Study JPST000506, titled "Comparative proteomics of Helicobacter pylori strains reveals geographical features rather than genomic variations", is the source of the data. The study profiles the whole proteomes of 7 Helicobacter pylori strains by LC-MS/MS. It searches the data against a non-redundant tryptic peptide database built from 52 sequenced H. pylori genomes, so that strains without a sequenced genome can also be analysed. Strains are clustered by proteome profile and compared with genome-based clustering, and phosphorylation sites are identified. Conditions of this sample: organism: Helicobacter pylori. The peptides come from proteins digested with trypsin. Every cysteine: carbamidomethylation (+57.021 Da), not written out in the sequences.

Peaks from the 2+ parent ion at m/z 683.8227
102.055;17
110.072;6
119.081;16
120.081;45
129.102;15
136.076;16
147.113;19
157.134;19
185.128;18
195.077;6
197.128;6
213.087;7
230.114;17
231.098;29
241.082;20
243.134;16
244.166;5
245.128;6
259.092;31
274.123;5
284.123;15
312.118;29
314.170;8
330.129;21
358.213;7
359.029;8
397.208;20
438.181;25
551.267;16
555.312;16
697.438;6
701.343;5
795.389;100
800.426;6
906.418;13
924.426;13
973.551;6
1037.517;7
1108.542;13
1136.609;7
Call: EEALEPFLCMK
Match confidence: 0.99
Modifications: only the fixed ones; Formula: C60H95N13O19S2; Precursor error: -0.0 ppm; Share of listed intensity explained: 75%; Bonds covered: 7 of 10; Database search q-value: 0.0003; Order not shown by the fragments: P6-F7, C9-M10
Peak labels: 102.055: a1; 120.081: immonium F; 129.102: y1-H2O; 147.113: y1; 157.134: internal AL-CO; 185.128: internal AL; 231.098: a2; 241.082: b2-H2O; 243.134: internal LE; 245.128: internal PF; 259.092: b2; 274.123: internal LC; 312.118: b3-H2O; 314.170: internal EAL; 330.129: b3; 358.213: internal PFL; 438.181: y3; 551.267: y4; 795.389: y6; 906.418: y7-H2O; 924.426: y7; 1037.517: y8; 1108.542: y9